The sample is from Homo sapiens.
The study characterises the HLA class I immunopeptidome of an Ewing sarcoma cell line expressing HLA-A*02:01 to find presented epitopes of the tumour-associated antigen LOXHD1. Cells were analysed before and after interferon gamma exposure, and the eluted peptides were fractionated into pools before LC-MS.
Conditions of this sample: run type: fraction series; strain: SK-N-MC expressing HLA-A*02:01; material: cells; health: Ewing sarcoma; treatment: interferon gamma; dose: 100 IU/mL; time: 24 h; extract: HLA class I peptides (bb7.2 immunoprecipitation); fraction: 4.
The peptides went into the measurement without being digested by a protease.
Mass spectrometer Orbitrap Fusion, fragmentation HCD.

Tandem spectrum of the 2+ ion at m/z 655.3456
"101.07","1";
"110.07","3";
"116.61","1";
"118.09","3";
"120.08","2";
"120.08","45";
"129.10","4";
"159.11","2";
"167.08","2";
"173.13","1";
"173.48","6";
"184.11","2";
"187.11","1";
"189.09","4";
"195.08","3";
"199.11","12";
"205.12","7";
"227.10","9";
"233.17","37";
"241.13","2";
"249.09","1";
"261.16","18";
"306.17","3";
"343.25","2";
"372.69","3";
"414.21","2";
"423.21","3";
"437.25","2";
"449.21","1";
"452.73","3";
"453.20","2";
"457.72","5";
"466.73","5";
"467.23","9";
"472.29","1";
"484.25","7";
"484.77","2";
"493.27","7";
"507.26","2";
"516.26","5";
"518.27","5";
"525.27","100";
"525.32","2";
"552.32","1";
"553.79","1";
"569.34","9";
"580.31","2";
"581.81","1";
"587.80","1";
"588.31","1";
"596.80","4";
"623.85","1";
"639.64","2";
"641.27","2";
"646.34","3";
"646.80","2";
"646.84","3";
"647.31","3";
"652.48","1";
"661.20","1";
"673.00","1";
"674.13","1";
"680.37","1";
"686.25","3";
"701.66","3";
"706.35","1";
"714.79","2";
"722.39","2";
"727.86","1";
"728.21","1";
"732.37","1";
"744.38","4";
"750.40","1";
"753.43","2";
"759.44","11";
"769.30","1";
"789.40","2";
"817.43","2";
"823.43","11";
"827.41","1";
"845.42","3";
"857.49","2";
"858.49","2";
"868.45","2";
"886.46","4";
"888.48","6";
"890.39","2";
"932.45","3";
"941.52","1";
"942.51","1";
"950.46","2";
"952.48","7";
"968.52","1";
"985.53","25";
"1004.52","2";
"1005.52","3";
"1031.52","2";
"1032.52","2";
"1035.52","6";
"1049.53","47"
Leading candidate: FLPETRIM(+15.99)TSV [0.99]
PTMs: oxidation on M8; Mass error: +1.4 ppm; Share of listed intensity explained: 72%; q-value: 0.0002; Observed mass: 1308.677 Da
Ion assignments:
y1 118.09
imm(F) 120.08
y2-H2O 187.11
int TS 189.09
int PE-CO 199.11
y2 205.12
int PE 227.10
a2 233.17
int M(+15.99)T 249.09
b2 261.16
y3 306.17
y4 453.20
int PETR 484.25
y9-CH4SO++ 493.27
y9-H2O++ 516.26
y9++ 525.27
y10++ 581.81
b10-H2O++ 587.80
b5 588.31
b10++ 596.80
prec-H2O++ 646.34
prec-H2O++ iso1 646.84
y6 722.39
int PETRIM(+15.99) 744.38
y7-CH4SO 759.44
y7 823.43
b7 857.49
b7 iso1 858.49
y8-CH4SO 888.48
y8 952.48
y9-CH4SO 985.53
b8 1004.52
y9-H2O 1031.52
y9-H2O iso1 1032.52
y9 1049.53